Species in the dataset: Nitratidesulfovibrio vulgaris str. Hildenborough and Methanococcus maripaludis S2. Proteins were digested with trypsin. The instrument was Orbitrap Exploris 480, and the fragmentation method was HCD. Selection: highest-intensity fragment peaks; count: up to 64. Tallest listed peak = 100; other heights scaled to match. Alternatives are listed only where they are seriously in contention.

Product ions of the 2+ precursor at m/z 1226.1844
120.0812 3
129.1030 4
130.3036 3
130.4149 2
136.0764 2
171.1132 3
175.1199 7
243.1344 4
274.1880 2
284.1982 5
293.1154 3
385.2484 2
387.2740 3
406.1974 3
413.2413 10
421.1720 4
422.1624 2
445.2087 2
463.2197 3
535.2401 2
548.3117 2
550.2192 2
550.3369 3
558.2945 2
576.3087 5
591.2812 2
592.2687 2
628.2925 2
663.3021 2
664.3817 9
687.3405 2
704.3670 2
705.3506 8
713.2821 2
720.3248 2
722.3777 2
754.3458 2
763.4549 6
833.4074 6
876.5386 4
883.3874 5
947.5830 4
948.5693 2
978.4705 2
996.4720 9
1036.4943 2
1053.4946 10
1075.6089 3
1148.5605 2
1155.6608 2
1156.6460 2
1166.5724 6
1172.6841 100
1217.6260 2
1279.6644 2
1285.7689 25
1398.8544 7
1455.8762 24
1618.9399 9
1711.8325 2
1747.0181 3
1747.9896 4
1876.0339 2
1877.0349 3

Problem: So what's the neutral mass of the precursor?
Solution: Result 2450.354 Da; calc: (m/z − 1.00728) × 2.

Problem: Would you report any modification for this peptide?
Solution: The answer is no.

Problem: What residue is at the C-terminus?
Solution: R, arginine.

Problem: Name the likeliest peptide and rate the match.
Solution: AVIEYEQYGLLPQALVNYLVR
Chance of being right: 90%

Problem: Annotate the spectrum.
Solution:
136.0764 → Imm-Y
171.1132 → b2
175.1199 → y1
243.1344 → internal-IE
274.1880 → y2
284.1982 → b3
293.1154 → internal-EY
385.2484 → a4
387.2740 → y3
406.1974 → internal-IEY
413.2413 → b4
421.1720 → internal-YEQ
535.2401 → internal-IEYE
548.3117 → a5
550.2192 → internal-EYEQ
550.3369 → y4
558.2945 → b5-H2O
576.3087 → b5
664.3817 → y5
687.3405 → b6-H2O
705.3506 → b6
763.4549 → y6
833.4074 → b7
876.5386 → y7
978.4705 → b8-H2O
996.4720 → b8
1053.4946 → b9
1148.5605 → b10-H2O
1155.6608 → y10-NH3
1166.5724 → b10
1172.6841 → y10
1279.6644 → b11
1285.7689 → y11
1398.8544 → y12
1455.8762 → y13
1618.9399 → y14
1876.0339 → y16
1877.0349 → y16 13C